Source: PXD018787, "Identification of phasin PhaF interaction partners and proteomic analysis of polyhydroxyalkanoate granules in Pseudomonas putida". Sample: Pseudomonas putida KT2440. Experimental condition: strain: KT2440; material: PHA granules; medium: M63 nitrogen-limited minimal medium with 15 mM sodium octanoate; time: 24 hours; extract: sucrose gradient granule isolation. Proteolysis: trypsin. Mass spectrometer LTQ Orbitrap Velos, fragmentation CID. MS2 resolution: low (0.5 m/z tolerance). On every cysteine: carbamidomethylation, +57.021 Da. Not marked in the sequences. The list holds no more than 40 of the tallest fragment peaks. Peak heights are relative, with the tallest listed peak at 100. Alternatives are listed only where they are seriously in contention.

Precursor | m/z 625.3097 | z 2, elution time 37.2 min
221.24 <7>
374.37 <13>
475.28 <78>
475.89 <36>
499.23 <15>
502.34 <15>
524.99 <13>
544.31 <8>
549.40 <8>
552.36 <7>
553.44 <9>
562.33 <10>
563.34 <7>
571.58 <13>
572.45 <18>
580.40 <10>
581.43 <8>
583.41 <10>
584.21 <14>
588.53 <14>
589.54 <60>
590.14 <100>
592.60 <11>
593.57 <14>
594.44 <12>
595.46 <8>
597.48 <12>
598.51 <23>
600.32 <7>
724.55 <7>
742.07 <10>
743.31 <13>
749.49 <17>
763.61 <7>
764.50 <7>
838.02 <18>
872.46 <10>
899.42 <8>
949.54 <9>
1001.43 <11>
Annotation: a2 at 221.24 | y3 at 374.37 | y4 at 502.34 | y6 at 743.31 | y7 at 872.46 | y8 at 1001.43
First choice: TFEEQLQAQR
Assignment confidence: 0.90
Also possible: nothing close
Calculated monoisotopic mass: 1248.6099 Da
Precursor mass error: -4.0 ppm
Intensity explained: 10%
Bonds covered: 5 of 9
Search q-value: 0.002
Source protein: Probable efflux pump outer membrane protein TtgC (ttgC, Q88N32)
Protein's organism: Pseudomonas putida
Order not shown by the fragments: T1-F2, Q5-L6, A8-R10